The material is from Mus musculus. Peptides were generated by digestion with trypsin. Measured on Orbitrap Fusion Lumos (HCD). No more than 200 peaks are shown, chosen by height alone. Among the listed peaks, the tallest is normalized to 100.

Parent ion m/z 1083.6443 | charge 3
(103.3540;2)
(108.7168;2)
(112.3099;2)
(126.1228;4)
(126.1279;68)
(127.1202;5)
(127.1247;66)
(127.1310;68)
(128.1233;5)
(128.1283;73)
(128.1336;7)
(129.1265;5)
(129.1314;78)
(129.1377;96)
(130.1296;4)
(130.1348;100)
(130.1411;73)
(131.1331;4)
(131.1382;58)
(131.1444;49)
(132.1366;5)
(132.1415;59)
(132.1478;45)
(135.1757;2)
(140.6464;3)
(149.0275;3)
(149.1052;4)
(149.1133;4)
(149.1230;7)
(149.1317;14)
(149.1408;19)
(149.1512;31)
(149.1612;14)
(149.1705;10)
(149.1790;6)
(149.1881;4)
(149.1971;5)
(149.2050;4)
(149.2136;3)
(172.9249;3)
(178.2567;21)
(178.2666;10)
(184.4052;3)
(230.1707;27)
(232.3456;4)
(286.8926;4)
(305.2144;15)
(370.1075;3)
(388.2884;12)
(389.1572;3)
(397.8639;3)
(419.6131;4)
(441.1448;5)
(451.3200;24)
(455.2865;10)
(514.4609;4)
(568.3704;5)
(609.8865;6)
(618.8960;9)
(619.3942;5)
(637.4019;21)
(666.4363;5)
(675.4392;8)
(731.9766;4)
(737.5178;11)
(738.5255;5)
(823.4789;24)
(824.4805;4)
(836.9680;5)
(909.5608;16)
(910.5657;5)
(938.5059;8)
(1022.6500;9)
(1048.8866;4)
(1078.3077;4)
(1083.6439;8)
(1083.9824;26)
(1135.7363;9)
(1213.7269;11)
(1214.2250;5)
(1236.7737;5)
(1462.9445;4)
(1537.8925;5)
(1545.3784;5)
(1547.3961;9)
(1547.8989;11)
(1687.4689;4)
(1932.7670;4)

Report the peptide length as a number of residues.
Residues: 17.

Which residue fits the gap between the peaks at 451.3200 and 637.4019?
The peaks are 186.0819 apart, matching tryptophan (W) with residue mass 186.0793.

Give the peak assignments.
y1: 451.3200
y2: 637.4019
y3: 823.4789
y4: 938.5059
y8 2+: 836.9680
b1: 737.5178
b3: 909.5608
b3 2+: 455.2865
b4: 1022.6500
b5: 1135.7363
b5 2+: 568.3704
b6: 1236.7737
b6 2+: 618.8960
b7 2+: 675.4392
b8: 1462.9445
b8 2+: 731.9766
b14 2+: 1213.7269
b6-H2O 2+: 609.8865
b7-H2O 2+: 666.4363
precursor 3+: 1083.6439
tag ion: 305.2144
tag reporter: 126.1228
tag reporter: 126.1279
tag reporter: 127.1202
tag reporter: 127.1247
tag reporter: 127.1310
tag reporter: 128.1233
tag reporter: 128.1283
tag reporter: 128.1336
tag reporter: 129.1265
tag reporter: 129.1314
tag reporter: 129.1377
tag reporter: 130.1296
tag reporter: 130.1348
tag reporter: 130.1411
tag reporter: 131.1331
tag reporter: 131.1382
tag reporter: 131.1444
tag reporter: 132.1366
tag reporter: 132.1415
tag reporter: 132.1478
b6 2+ isotope: 619.3942
b1 isotope: 738.5255
y3 isotope: 824.4805
b3 isotope: 910.5657
precursor 3+ isotope: 1083.9824
b14 2+ isotope: 1214.2250

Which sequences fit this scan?
[TMTpro]-K[TMTpro]GDILTLLNSTNK[TMTpro]DWWK[TMTpro]
How sure: 99%
Competing matches: none

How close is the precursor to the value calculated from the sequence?
The expected m/z is 1083.6431, making the error +1.1 ppm.

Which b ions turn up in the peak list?
b1, b3, b4, b5, b6, b7, b8 and b14.